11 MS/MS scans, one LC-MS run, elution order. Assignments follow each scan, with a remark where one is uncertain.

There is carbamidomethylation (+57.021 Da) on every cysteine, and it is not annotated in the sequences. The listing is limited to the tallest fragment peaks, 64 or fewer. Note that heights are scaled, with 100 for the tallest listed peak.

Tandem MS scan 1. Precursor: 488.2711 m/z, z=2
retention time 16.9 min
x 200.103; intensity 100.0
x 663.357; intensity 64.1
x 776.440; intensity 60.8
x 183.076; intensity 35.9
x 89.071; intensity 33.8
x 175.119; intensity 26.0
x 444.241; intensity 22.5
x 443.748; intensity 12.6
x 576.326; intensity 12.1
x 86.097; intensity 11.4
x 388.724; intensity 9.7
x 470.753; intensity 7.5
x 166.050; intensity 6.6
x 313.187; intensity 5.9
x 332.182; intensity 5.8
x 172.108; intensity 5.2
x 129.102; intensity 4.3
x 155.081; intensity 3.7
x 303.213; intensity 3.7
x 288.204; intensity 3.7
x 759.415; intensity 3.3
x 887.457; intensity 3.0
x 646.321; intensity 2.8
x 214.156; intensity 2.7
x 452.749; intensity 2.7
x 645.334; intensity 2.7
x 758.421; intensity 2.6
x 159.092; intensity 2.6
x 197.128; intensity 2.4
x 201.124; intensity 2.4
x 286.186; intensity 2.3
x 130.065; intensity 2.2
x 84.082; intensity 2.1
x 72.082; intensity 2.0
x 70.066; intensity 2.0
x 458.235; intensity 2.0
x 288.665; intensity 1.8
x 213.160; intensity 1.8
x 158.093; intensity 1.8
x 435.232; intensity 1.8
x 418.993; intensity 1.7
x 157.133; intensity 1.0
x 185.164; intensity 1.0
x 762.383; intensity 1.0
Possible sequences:
1) AQISSWKR - 0.99
Precursor error: -2.2 ppm
Species: Frankia alni
Assigned peaks: 84.082 (Imm-K-17), 86.097 (Imm-L/I), 158.093 (y1-17), 159.092 (Imm-W), 172.108 (a2), 175.119 (y1), 183.076 (b2-17), 200.103 (b2), 201.124 (internal IS), 286.186 (y2-17), 288.665 (y4(2+)), 303.213 (y2), 313.187 (b3), 332.182 (y5(2+)), 388.724 (y6(2+)), 443.748 (y7-18(2+)), 444.241 (y7-17(2+)), 452.749 (y7(2+)), 576.326 (y4), 663.357 (y5), 759.415 (y6-17), 776.440 (y6)

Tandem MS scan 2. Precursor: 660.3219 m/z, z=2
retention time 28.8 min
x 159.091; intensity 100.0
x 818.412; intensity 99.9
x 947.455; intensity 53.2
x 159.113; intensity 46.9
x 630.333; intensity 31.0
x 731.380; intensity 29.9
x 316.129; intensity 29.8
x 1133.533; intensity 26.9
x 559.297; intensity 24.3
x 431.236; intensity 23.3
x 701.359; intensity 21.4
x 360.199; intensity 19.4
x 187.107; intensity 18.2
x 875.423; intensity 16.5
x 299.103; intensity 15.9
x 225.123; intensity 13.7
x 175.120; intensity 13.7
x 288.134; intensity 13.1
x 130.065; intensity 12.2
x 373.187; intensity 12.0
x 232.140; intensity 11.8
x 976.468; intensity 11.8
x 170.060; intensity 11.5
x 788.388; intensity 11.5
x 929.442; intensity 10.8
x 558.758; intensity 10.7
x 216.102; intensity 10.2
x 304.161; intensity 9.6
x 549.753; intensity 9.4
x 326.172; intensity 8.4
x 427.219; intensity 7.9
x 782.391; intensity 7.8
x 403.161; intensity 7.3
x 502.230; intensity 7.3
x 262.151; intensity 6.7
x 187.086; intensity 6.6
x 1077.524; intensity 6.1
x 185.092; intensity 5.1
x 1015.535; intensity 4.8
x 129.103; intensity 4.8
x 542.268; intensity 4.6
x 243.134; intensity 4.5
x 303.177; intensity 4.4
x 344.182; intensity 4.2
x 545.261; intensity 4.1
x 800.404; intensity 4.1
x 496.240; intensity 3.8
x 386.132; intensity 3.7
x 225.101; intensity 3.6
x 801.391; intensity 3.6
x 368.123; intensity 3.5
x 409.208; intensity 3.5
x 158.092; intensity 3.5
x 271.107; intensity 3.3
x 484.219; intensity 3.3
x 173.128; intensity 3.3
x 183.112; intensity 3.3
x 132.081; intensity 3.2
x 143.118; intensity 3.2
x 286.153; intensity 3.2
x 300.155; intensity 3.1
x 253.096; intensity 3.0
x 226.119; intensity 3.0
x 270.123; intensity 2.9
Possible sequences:
1) SVWESTAQAGAGR - 0.99
Precursor error: +2.0 ppm
Species: Frankia alni
Assigned peaks: 158.092 (y1-17), 159.091 (Imm-W), 159.113 (a2), 175.120 (y1), 187.107 (b2), 232.140 (y2), 286.153 (y3-17), 288.134 (internal WE-28), 303.177 (y3), 316.129 (internal WE), 360.199 (y4), 373.187 (b3), 403.161 (internal WES), 431.236 (y5), 484.219 (b4-18), 502.230 (b4), 542.268 (y6-17), 558.758 (y11-17(2+)), 559.297 (y6), 630.333 (y7), 731.380 (y8), 800.404 (y9-18), 801.391 (y9-17), 818.412 (y9), 929.442 (y10-18), 947.455 (y10), 1133.533 (y11)

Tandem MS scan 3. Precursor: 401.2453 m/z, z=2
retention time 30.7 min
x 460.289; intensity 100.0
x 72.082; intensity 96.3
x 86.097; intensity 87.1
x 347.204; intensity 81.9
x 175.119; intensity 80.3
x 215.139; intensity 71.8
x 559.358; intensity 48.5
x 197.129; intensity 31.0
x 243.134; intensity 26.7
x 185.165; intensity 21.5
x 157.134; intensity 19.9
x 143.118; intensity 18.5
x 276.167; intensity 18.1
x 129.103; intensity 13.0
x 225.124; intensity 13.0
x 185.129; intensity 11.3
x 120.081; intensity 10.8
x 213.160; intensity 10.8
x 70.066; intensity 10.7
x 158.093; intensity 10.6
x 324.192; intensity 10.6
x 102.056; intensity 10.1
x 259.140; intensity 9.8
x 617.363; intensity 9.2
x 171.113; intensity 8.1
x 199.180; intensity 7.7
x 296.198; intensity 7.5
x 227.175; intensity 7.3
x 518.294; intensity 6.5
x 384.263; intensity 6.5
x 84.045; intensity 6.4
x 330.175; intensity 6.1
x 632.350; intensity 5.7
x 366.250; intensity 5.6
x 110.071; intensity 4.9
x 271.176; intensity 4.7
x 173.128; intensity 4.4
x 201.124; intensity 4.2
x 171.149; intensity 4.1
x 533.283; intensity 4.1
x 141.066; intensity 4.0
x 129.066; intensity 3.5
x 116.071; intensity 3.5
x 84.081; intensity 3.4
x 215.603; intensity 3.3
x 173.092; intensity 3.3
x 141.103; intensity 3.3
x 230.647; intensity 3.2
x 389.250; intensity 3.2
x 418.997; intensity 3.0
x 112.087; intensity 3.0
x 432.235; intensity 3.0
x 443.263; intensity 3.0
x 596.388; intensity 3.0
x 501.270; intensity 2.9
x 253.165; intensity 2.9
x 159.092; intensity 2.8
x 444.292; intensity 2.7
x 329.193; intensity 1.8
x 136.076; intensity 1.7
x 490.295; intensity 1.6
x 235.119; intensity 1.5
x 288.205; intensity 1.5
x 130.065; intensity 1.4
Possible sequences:
1) ELVLATR - 0.99
Precursor error: +0.6 ppm
Species: Frankia alni
Assigned peaks: 72.082 (Imm-V), 84.045 (Imm-E-18), 86.097 (Imm-L/I), 102.056 (a1), 112.087 (Imm-R-17), 157.134 (internal LA-28), 158.093 (y1-17), 173.092 (internal AT), 175.119 (y1), 185.129 (internal LA), 185.165 (internal LV-28), 213.160 (internal LV), 215.139 (a2), 225.124 (b2-18), 230.647 (y4(2+)), 243.134 (b2), 259.140 (y2-17), 271.176 (y5-18(2+)), 276.167 (y2), 324.192 (b3-18), 329.193 (y3-18), 330.175 (y3-17), 347.204 (y3), 443.263 (y4-17), 460.289 (y4), 559.358 (y5)

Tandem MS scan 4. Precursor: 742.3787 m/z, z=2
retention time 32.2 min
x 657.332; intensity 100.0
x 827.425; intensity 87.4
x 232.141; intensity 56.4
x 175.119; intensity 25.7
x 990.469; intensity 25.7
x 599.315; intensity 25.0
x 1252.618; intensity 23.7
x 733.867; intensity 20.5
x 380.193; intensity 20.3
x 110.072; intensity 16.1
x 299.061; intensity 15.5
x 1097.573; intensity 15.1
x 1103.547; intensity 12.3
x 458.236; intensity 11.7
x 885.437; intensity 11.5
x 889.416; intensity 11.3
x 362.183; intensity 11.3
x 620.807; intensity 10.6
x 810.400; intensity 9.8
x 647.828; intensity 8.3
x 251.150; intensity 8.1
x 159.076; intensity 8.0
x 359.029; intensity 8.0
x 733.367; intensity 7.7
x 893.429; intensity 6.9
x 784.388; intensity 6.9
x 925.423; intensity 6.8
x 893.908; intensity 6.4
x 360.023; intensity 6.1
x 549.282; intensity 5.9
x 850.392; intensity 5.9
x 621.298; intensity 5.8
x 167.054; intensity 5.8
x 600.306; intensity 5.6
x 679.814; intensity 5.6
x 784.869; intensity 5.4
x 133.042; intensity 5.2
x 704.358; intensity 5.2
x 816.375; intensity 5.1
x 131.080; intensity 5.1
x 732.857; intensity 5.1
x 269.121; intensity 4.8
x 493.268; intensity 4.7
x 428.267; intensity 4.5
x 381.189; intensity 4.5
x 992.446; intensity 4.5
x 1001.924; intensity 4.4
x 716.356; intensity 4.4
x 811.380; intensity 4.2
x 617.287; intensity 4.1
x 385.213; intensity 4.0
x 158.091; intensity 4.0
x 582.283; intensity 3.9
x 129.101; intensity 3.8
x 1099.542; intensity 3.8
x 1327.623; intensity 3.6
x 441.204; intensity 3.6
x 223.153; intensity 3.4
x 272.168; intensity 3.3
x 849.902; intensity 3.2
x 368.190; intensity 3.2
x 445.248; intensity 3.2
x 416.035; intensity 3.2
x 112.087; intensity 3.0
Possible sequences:
1) RVEVDIDPAAADGR - 0.90
Precursor error: +0.1 ppm
Species: Frankia alni
Assigned peaks: 112.087 (Imm-R-17), 158.091 (y1-17), 175.119 (y1), 232.141 (y2), 368.190 (b3-17), 582.283 (b5-17), 599.315 (b5), 657.332 (y7), 733.367 (p-18(2+)), 733.867 (p-17(2+)), 810.400 (b7-17), 827.425 (b7), 885.437 (y9), 1099.542 (y11), 1252.618 (b12)

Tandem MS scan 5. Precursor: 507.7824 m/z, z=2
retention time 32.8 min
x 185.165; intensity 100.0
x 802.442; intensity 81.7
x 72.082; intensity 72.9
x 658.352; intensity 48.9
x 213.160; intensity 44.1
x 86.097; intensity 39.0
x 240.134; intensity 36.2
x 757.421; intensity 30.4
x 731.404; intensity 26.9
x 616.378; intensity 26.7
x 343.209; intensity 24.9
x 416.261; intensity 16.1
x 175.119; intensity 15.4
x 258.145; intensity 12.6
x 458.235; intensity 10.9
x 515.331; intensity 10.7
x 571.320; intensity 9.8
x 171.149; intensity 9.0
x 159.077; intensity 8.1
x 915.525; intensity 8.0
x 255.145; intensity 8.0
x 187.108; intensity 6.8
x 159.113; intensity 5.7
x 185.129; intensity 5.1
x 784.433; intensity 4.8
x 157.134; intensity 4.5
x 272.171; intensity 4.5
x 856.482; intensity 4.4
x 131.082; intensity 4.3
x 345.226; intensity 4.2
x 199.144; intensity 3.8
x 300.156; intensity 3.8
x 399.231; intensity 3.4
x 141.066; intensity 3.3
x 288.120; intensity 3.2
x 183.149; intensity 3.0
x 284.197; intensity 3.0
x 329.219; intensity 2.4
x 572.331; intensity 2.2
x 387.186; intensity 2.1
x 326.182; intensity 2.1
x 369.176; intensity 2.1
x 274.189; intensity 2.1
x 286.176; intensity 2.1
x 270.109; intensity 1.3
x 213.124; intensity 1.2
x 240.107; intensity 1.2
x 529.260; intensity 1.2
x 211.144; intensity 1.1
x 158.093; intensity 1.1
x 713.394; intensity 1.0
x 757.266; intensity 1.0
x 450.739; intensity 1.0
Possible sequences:
1) ASVVSLDAPR - 0.99
Precursor error: -0.3 ppm
Species: Frankia alni
Assigned peaks: 72.082 (Imm-V), 86.097 (Imm-L/I), 131.082 (a2), 141.066 (b2-18), 158.093 (y1-17), 159.077 (b2), 159.113 (internal SV-28), 171.149 (internal VV-28), 175.119 (y1), 187.108 (internal SV), 199.144 (internal VV), 240.134 (b3-18), 255.145 (y2-17), 258.145 (b3), 272.171 (y2), 286.176 (internal SVV), 300.156 (internal LDA), 326.182 (y3-17), 343.209 (y3), 387.186 (internal SLDA), 458.235 (y4), 571.320 (y5), 658.352 (y6), 757.421 (y7), 856.482 (y8)
Probably co-isolated: VLADTVAAVR/2 at m/z 507.80, with 213.160 (b2), 274.189 (y2), 284.197 (b3), 345.226 (y3), 416.261 (y4), 515.331 (y5), 616.378 (y6), 731.404 (y7), 802.442 (y8), 915.525 (y9)

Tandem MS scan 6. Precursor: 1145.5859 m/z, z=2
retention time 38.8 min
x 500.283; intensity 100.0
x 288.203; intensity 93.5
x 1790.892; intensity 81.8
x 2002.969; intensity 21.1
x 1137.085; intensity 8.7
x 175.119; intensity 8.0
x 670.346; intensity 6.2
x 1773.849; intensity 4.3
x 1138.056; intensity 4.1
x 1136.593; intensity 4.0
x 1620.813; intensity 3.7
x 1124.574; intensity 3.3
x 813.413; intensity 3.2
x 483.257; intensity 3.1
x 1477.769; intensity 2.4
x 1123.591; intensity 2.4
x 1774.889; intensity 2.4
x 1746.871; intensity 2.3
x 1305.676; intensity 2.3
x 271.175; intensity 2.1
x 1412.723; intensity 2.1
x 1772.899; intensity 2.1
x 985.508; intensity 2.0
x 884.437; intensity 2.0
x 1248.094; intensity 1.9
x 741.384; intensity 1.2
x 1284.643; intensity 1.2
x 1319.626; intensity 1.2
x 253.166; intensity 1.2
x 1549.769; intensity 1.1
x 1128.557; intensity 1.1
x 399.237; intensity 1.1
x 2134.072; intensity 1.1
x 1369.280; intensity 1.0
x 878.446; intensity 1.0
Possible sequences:
1) LREAAEAHGAWLTAPTDPDLR - 0.99
Precursor error: +3.1 ppm
Species: Frankia alni
Assigned peaks: 175.119 (y1), 253.166 (b2-17), 271.175 (y2-17), 288.203 (y2), 399.237 (b3), 483.257 (y4-17), 500.283 (y4), 670.346 (b6), 741.384 (b7), 813.413 (y7), 878.446 (b8), 884.437 (y8), 985.508 (y9), 1136.593 (p-18(2+)), 1137.085 (p-17(2+)), 1284.643 (y11), 1305.676 (b12), 1412.723 (y13), 1477.769 (b14), 1549.769 (y14), 1620.813 (y15), 1772.899 (b17-18), 1773.849 (b17-17), 1790.892 (b17), 2002.969 (b19)

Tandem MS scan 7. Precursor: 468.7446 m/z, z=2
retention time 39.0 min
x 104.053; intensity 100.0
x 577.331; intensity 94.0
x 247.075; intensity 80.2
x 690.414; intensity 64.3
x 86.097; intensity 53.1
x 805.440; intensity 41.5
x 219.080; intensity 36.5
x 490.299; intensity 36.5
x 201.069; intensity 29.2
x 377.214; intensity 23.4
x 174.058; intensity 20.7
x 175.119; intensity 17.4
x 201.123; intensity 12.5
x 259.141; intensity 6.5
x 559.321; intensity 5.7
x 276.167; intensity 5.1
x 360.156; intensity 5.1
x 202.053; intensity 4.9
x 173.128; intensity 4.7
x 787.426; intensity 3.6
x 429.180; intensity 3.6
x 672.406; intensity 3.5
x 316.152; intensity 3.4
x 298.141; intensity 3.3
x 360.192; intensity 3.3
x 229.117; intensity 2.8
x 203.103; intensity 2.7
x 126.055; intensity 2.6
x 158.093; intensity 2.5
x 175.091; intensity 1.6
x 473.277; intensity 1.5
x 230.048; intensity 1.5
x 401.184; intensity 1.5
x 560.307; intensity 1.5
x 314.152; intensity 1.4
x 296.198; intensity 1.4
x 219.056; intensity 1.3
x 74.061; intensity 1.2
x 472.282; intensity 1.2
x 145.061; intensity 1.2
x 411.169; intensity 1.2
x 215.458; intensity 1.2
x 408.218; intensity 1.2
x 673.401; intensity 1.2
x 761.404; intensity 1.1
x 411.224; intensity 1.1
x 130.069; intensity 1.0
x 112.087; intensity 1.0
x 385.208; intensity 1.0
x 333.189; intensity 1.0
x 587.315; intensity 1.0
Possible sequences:
1) MDLSLTTR - 0.99
Precursor error: +0.0 ppm
Species: Frankia alni
Assigned peaks: 74.061 (Imm-T), 86.097 (Imm-L/I), 104.053 (Imm-M), 112.087 (Imm-R-17), 158.093 (y1-17), 173.128 (internal LS-28), 175.119 (y1), 201.123 (internal LS), 203.103 (internal TT), 219.080 (a2), 229.117 (internal DL), 247.075 (b2), 259.141 (y2-17), 276.167 (y2), 298.141 (internal DLS-18), 316.152 (internal DLS), 360.156 (b3), 377.214 (y3), 429.180 (b4-18), 490.299 (y4), 559.321 (y5-18), 560.307 (y5-17), 577.331 (y5), 672.406 (y6-18), 690.414 (y6), 787.426 (y7-18), 805.440 (y7)

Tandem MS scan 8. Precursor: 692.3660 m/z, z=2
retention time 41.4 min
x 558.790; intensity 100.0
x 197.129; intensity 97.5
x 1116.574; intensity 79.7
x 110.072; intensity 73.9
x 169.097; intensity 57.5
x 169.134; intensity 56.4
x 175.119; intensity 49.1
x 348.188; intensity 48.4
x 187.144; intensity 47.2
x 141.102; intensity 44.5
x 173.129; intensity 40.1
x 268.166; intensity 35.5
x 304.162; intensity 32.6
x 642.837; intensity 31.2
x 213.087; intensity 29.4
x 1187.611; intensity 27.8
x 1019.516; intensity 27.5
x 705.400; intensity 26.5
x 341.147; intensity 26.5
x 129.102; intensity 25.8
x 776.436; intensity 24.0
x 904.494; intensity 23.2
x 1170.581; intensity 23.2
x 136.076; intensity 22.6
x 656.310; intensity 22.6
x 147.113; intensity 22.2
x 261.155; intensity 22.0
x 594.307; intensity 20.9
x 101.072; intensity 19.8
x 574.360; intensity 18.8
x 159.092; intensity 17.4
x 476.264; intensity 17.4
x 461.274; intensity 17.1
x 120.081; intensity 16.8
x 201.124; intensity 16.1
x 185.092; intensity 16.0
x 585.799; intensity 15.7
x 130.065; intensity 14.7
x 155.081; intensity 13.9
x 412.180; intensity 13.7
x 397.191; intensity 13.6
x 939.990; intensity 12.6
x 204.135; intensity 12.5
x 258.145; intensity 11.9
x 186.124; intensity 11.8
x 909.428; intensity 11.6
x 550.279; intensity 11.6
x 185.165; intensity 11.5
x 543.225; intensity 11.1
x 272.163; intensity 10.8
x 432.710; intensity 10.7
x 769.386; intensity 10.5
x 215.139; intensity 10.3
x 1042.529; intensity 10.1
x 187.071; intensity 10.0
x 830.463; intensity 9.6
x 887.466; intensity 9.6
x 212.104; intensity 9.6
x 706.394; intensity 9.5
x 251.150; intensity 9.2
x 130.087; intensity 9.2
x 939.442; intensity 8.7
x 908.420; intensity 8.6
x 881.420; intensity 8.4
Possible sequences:
1) VPAPDQAMLISGGK - 0.99
Precursor error: -3.9 ppm
Species: Frankia alni
Assigned peaks: 101.072 (Imm-Q), 129.102 (y1-18), 130.087 (y1-17), 141.102 (internal PA-28), 147.113 (y1), 169.097 (internal PA), 169.134 (a2), 173.129 (internal IS-28), 185.092 (internal PD-28), 186.124 (y2-18), 197.129 (b2), 201.124 (internal IS), 204.135 (y2), 213.087 (internal PD), 258.145 (internal ISG), 261.155 (y3), 268.166 (b3), 341.147 (internal PDQ), 348.188 (y4), 461.274 (y5), 543.225 (internal PDQAM), 550.279 (y11-17(2+)), 558.790 (y11(2+)), 574.360 (y6), 585.799 (y12-17(2+)), 594.307 (y12(2+)), 642.837 (y13(2+)), 656.310 (internal PDQAML), 705.400 (y7), 776.436 (y8), 887.466 (y9-17), 904.494 (y9), 1019.516 (y10), 1116.574 (y11), 1170.581 (y12-17), 1187.611 (y12)

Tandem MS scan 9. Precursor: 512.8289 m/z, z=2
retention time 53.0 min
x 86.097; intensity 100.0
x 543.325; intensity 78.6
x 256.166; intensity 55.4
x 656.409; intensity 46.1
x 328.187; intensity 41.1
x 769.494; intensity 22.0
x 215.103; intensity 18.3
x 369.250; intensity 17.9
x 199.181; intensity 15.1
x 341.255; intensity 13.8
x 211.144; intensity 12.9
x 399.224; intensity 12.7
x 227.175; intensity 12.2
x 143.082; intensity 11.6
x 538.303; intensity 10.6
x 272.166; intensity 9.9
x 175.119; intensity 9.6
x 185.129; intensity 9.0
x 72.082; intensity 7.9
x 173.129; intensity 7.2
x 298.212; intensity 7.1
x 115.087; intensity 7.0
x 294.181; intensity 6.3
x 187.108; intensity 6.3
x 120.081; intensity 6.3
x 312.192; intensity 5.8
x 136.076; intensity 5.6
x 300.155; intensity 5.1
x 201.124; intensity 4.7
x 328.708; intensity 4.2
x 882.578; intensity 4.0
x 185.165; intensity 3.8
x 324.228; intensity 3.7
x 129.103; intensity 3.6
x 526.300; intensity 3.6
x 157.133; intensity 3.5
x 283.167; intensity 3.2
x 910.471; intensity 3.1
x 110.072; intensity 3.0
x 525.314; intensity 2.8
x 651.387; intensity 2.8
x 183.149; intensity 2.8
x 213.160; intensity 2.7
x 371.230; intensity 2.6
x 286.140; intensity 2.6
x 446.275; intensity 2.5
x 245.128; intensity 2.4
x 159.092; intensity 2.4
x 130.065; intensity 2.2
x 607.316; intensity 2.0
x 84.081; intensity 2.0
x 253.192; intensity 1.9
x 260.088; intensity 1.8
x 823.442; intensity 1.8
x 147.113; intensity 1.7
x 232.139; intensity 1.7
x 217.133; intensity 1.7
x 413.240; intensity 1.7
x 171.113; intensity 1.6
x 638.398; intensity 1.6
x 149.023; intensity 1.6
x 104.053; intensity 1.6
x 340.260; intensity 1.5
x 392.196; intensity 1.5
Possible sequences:
1) AALILPTLGR - 0.99
Precursor error: -0.8 ppm
Species: Frankia alni
Assigned peaks: 86.097 (Imm-L/I), 115.087 (a2), 143.082 (b2), 157.133 (internal AL-28), 171.113 (internal LG), 175.119 (y1), 183.149 (internal LP-28), 185.129 (internal AL), 199.181 (internal LI-28), 211.144 (internal LP), 227.175 (internal LI), 232.139 (y2), 256.166 (b3), 272.166 (y5(2+)), 294.181 (internal LPT-18), 298.212 (internal ALI), 312.192 (internal LPT), 324.228 (internal ILP), 328.708 (y6(2+)), 340.260 (internal LIL), 341.255 (a4), 369.250 (b4), 446.275 (y4), 525.314 (y5-18), 526.300 (y5-17), 543.325 (y5), 638.398 (y6-18), 656.409 (y6), 769.494 (y7), 882.578 (y8)

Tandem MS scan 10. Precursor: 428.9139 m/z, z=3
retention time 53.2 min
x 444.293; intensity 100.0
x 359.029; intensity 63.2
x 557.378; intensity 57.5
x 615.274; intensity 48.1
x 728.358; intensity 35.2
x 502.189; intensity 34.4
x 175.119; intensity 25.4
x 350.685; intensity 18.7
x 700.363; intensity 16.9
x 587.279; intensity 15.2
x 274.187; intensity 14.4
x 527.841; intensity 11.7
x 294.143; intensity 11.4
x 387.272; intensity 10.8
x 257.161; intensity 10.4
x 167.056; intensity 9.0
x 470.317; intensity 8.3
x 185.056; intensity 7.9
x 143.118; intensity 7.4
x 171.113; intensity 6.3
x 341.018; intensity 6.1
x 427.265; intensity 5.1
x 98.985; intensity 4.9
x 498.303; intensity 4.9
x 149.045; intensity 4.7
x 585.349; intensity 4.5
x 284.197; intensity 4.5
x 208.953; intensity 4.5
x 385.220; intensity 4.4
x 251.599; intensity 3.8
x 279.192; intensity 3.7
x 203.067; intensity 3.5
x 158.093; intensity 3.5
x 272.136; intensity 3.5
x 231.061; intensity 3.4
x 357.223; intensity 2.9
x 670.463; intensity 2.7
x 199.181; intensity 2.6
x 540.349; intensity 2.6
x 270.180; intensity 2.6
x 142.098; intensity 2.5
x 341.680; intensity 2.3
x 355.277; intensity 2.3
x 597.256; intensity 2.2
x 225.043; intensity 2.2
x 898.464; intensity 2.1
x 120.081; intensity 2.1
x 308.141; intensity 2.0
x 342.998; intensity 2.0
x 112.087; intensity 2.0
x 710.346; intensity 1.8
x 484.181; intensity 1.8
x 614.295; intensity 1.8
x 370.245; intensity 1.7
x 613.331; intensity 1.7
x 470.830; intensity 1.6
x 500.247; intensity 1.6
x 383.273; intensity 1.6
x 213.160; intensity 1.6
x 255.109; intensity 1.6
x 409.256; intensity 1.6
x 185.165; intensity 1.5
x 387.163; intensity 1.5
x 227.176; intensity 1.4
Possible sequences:
1) DDDRLILGLVR - 0.95
2) DDRDLILGLVR - 0.05
The order of two neighbouring residues is in doubt.
Precursor error: +0.1 ppm
Species: Frankia alni
Assigned peaks (top candidate): 112.087 (Imm-R-17), 143.118 (internal LG-28), 158.093 (y1-17), 171.113 (internal LG), 175.119 (y1), 185.165 (internal LV-28), 199.181 (internal LI-28), 203.067 (a2), 213.160 (internal LV), 227.176 (internal LI), 231.061 (b2), 251.599 (b4(2+)), 257.161 (y2-17), 270.180 (internal GLV), 272.136 (internal DR), 274.187 (y2), 279.192 (y5(2+)), 284.197 (internal ILG), 308.141 (b5(2+)), 370.245 (y3-17), 385.220 (internal DRL), 387.163 (internal DDR), 387.272 (y3), 427.265 (y4-17), 444.293 (y4), 484.181 (b4-18), 498.303 (internal DRLI), 500.247 (internal DDRL), 502.189 (b4), 527.841 (y9(2+)), 540.349 (y5-17), 557.378 (y5), 585.349 (y10(2+)), 587.279 (a5), 615.274 (b5), 670.463 (y6), 700.363 (a6), 710.346 (b6-18), 728.358 (b6), 898.464 (b8)

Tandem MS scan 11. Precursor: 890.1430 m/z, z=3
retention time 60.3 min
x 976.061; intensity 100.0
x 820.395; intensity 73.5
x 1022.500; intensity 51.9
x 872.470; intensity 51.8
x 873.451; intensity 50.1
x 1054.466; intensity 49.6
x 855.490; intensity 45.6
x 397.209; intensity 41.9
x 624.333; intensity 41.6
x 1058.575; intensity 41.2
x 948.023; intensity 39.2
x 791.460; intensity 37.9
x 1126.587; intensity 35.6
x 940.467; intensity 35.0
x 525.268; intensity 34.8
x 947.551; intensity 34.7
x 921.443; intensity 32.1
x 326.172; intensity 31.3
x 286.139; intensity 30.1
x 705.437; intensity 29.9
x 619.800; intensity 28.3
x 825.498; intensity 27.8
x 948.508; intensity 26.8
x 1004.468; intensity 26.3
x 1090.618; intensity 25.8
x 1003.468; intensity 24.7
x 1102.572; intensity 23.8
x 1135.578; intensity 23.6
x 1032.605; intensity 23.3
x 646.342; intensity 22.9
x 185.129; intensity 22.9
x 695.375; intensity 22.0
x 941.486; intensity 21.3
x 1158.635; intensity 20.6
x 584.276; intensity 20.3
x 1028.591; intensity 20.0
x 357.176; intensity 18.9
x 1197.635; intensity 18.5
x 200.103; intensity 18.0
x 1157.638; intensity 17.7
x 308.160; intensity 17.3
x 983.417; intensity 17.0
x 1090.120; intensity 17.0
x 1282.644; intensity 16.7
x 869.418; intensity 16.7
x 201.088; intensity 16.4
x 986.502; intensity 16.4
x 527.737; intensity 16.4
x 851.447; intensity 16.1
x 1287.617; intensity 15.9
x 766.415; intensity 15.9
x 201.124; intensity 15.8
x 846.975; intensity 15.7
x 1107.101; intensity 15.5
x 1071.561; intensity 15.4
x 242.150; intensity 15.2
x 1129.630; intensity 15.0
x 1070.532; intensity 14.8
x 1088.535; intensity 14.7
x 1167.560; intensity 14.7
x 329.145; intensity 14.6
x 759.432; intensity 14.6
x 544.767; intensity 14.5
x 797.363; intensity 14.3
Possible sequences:
1) DGLAVAVLDLEEAAAKGTVEAITAAGGR - 0.60
Assigned peaks: 286.139 (b3), 357.176 (b4), 851.447 (y18(2+)), 1071.561 (y22(2+)), 1102.572 (y12), 1107.101 (y23(2+))

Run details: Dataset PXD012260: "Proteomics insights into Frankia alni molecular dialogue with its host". The sample was obtained from Frankia alni ACN14a. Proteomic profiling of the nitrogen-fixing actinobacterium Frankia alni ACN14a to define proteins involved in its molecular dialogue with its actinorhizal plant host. Proteolytic enzyme: trypsin. Tandem mass spectra were obtained on Q Exactive.